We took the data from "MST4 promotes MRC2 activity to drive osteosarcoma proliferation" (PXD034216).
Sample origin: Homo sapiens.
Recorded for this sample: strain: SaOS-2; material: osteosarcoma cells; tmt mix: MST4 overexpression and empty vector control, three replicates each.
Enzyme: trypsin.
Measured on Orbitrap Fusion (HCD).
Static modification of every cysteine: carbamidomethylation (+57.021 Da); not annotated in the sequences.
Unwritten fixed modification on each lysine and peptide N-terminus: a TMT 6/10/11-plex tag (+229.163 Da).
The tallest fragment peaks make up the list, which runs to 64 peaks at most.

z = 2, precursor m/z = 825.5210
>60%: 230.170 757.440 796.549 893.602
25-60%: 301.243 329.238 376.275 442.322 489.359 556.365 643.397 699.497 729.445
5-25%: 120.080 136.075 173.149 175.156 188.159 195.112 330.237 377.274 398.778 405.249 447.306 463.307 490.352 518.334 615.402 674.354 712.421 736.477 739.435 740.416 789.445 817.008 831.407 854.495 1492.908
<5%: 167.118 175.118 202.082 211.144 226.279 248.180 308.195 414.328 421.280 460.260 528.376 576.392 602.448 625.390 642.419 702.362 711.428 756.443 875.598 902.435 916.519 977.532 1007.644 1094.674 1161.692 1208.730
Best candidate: VLNSNPPPIIK
How sure: 99%
Alternatives: none in contention
Calculated mass: 1649.0282 Da
Precursor error: -0.4 ppm
Explained intensity: 83%
Backbone bonds with an ion: 10 of 10
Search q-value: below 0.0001
Stretches of unproven order: none
Peak assignments: 230.170 is cleaved tag; 893.602 is y6; 757.440 is b5; 796.549 is y5; 376.275 is y1; 329.238 is b1; 699.497 is y4; 301.243 is a1; 643.397 is b4; 556.365 is b3; 489.359 is y2; 442.322 is b2; 729.445 is a5; 854.495 is b6; 615.402 is a4; 398.778 is y5++; 518.334 is internal-PPPII; 405.249 is internal-PPPI; 817.008 is p-NH3++; 739.435 is b5-H2O; 740.416 is b5-NH3; 447.306 is y6++; 195.112 is internal-PP; 528.376 is a3; 1007.644 is y7; 625.390 is b4-H2O; 202.082 is internal-NS; 308.195 is internal-PPI; 421.280 is internal-PPII; 414.328 is a2; 167.118 is internal-PP-CO; 602.448 is y3; 1161.692 is b9; 1208.730 is y9; 211.144 is internal-PI; 1094.674 is y8